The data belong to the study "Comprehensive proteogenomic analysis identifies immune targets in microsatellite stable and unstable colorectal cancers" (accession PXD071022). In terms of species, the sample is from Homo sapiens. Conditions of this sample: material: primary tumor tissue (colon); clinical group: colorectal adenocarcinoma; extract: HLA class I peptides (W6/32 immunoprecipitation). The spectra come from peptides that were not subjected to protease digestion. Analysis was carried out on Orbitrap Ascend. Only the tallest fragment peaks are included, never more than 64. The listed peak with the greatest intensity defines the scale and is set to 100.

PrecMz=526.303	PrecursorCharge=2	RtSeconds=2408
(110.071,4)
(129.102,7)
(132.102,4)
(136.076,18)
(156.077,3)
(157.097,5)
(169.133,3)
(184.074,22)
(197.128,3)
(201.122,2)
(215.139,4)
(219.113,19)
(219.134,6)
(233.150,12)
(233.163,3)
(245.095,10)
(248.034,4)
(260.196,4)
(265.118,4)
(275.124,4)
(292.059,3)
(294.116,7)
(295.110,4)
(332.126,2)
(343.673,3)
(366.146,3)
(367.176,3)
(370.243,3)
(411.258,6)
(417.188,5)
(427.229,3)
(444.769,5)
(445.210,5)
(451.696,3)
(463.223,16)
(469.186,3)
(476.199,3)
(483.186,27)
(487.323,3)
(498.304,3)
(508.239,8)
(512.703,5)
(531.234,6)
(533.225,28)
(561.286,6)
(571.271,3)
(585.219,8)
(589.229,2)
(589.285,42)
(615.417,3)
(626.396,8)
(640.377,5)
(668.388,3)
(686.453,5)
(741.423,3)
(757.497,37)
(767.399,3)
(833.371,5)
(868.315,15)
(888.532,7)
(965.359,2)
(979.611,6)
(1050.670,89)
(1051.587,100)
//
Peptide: YMAAKVQKL (0.90)
Mods: none
Monoisotopic mass: 1050.5896 Da
Share of listed intensity explained: 30%
Backbone bonds with an ion: 7 of 8
Identified fragments: 132.10 (y1) | 136.08 (imm(Y)) | 260.20 (y2) | 295.11 (b2) | 366.15 (b3) | 370.24 (y3-H2O) | 444.77 (y8++) | 487.32 (y4) | 615.42 (y5) | 686.45 (y6) | 757.50 (y7) | 888.53 (y8) | 1051.59 (parent)